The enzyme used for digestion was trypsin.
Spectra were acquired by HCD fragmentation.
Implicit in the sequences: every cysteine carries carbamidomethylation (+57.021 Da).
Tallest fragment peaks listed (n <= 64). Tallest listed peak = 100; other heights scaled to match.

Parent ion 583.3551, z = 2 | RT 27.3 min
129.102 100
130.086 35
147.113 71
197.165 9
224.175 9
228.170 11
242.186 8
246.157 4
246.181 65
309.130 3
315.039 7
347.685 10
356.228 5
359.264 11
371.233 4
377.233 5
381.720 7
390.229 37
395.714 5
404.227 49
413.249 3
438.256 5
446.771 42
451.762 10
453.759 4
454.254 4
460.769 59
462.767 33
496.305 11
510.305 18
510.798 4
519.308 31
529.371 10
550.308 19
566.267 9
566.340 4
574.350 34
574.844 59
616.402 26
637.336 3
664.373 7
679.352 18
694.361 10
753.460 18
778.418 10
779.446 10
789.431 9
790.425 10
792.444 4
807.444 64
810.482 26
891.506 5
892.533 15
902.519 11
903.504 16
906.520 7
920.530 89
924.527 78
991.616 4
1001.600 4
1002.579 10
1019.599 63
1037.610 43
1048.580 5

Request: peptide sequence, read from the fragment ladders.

The precursor m/z of 583.3551 at charge 2+ translates to a neutral mass of 1164.696 Da.

The y-ion series, read from the C-terminus, with a start of 19.018 (water plus a proton):
y1 147.113: +128.095 = K
y2 246.181: +99.068 = V
y3 359.264: +113.083 = L/I
y5 529.371: +170.107 = a gap (could be A + V, or G + L/I, in either order)
y6 616.402: +87.031 = S
y7 753.460: +137.058 = H
y8 810.482: +57.022 = G
y9 924.527: +114.045 = N
y10 1037.610: +113.083 = L/I
Between the last y ion and the whole peptide (MH+): 128.09 = K

We read the b series from the N-terminus, starting from a proton (1.007):
b2 242.186: +241.179 = a gap (could be K + L/I, in either order)
b3 356.228: +114.042 = N
b4 413.249: +57.021 = G
b5 550.308: +137.059 = H
b6 637.336: +87.028 = S
b7 694.361: +57.025 = G
b8 807.444: +113.083 = L/I
b9 920.530: +113.086 = L/I
b10 1019.599: +99.069 = V
Between the last b ion and the whole peptide (MH+ - H2O): 128.09 = K

The matched peptide reads KLNGHSGLIVK and has a calculated mass of 1164.698 Da. Note that the steps do not separate L from I.

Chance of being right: 99%
What each peak is: y1 (147.113); y2 (246.181); y3 (359.264); y5 (529.371); y6 (616.402); y7 (753.460); y7(2+) (377.233); y8 (810.482); y9 (924.527); y9(2+) (462.767); y10 (1037.610); y10(2+) (519.308); b2 (242.186); b3 (356.228); b4 (413.249); b5 (550.308); b6 (637.336); b7 (694.361); b7(2+) (347.685); b8 (807.444); b8(2+) (404.227); b9 (920.530); b9(2+) (460.769); b10 (1019.599); b10(2+) (510.305); y1-18 (129.102); y1-17 (130.086); y2-18 (228.170); y9-18 (906.520); y9-18(2+) (453.759); y9-17(2+) (454.254); y10-17(2+) (510.798); b2-18 (224.175); b8-18 (789.431); b8-17 (790.425); b8-17(2+) (395.714); b9-18 (902.519); b9-17 (903.504); b9-18(2+) (451.762); b10-17 (1002.579); a8 (779.446); a9 (892.533); p-18(2+) (574.350); p-17(2+) (574.844); int NGH (309.130)